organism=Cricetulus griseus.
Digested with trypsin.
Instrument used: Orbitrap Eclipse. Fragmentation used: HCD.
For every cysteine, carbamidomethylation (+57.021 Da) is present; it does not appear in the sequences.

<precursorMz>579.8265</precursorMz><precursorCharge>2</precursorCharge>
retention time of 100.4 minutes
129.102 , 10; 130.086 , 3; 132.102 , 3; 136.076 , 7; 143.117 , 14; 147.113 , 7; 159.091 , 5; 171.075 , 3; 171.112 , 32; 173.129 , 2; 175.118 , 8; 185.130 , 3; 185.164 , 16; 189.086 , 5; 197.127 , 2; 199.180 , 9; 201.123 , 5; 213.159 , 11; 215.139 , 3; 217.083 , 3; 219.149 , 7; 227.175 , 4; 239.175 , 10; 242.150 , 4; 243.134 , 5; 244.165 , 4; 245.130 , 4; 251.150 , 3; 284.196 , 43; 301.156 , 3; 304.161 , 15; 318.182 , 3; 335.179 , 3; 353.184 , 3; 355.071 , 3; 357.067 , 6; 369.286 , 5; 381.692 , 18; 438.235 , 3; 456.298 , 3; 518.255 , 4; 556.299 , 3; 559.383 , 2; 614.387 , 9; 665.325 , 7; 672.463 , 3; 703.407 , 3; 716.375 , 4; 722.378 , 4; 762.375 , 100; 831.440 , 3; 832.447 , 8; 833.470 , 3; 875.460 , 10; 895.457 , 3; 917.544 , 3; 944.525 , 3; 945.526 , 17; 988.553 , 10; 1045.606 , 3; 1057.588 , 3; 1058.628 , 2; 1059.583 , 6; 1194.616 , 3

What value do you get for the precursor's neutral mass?
Taking the proton mass 1.00728 off the m/z and then multiplying by 2 gives 1157.638 Da.

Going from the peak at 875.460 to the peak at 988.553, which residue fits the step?
The gap amounts to 113.093; the matching residue is leucine or isoleucine (L/I) at residue mass 113.084.

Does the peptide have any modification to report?
Modifications to report: none.

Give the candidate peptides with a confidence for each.
VALLPFVDER (firm, 99%)

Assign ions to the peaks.
175.118 is y1 +R | 304.161 is y2 +E | 518.255 is y4 +VD | 665.325 is y5 +F | 762.375 is y6 +P | 381.692 is y6^2+ | 875.460 is y7 +L | 438.235 is y7^2+ | 988.553 is y8 +L | 1059.583 is y9 +A | 171.112 is b2 +VA | 284.196 is b3 +L | 143.117 is a2 | 185.130 is AL internal | 199.180 is LL-CO internal | 227.175 is LL internal | 245.130 is PF internal

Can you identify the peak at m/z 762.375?
The peak at m/z 762.375 comes from y6, that is, the last 6 residues (PFVDER), charge 1+.